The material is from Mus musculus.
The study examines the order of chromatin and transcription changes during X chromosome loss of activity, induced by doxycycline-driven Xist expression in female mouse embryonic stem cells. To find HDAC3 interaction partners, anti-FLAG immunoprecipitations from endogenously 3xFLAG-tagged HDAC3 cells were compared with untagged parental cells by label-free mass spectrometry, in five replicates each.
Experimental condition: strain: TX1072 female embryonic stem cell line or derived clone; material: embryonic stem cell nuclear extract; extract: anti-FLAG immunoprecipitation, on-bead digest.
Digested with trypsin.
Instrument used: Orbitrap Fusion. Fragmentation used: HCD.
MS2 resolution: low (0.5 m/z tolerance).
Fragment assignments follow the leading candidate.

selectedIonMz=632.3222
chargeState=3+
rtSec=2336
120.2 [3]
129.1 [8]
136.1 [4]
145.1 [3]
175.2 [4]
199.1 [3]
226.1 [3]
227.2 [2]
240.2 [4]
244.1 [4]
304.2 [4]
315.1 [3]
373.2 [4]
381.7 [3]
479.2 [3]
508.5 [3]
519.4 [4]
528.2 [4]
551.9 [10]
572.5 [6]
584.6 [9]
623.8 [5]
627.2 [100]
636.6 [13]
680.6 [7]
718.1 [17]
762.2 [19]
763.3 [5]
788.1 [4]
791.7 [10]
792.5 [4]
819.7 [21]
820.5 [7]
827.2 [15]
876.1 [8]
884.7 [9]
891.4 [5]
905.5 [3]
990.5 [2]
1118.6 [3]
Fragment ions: {"519.4": "y4", "381.7": "y6^2+", "891.4": "y7", "990.5": "y8", "1118.6": "y9", "623.8": "y10^2+", "819.7": "y13^2+", "876.1": "y14^2+", "584.6": "y14^3+", "145.1": "b2", "373.2": "b4", "905.5": "b8", "129.1": "y1-18", "244.1": "y2-18", "240.2": "b3-18", "762.2": "y12^2+ or y6", "136.1": "immonium Y"}
Best candidate: GSLDYLKQVENETRDK [high]
Elemental formula: C80H131N23O30
Monoisotopic mass: 1893.9432 Da
Matched intensity: 31%
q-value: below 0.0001
Protein: Leucine zipper protein 1 (Luzp1, Q8R4U7)
Position in protein: 260-275
Protein's organism: Mus musculus
Observed mass: 1893.945 Da
Order not shown by the fragments: G1-S2, Y5-L6, N11-E12, T13-K16